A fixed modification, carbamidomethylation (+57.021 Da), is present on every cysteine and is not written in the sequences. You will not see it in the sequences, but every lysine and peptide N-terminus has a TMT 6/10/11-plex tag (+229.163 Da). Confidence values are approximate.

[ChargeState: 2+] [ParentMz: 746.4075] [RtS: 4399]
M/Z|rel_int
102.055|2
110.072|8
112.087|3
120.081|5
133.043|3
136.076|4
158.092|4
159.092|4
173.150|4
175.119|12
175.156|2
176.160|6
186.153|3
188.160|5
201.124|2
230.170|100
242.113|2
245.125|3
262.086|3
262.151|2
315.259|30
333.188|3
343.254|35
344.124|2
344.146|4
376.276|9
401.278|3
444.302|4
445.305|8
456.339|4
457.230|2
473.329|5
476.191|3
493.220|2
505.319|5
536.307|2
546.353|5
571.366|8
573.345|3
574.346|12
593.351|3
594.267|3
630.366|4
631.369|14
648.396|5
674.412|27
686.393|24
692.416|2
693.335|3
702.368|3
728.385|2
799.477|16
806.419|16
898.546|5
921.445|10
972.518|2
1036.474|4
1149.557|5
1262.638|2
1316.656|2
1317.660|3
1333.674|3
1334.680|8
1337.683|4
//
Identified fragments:
- y1+, 175.119
- y2+, 262.151
- y3+, 333.188
- y4+, 493.220
- y5+, 594.267
- y6+, 693.335
- y7+, 806.419
- y8+, 921.445
- y9+, 1036.474
- y10+, 1149.557
- b1+, 343.254
- b2+, 456.339
- b3+, 571.366
- b4+, 686.393
- b5+, 799.477
- b6+, 898.546
- y1-NH3+, 158.092
- y2-NH3+, 245.125
- y4-NH3+, 476.191
- a1+, 315.259
- int LDD, 344.146
- int LDDL, 457.230
- immonium R-NH3, 112.087
- immonium C(cam), 133.043
- tag ion, 230.170
Suggested sequence: LLDDLVTCASR, probability 99%
PTMs: only the fixed ones
Formula: C60[13C]4H111N16[15N]O21S
Precursor mass error: +2.6 ppm
Explained intensity: 61%
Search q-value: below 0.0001
Source protein: Complement component C1q receptor (Cd93, O89103)
Position in protein: 290-300
Neutral mass: 1490.800 Da

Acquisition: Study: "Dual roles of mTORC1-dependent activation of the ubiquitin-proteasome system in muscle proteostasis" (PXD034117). The sample comes from Mus musculus. Sample conditions: material: skeletal muscle. The digest was prepared with trypsin. MS used: Q Exactive HF.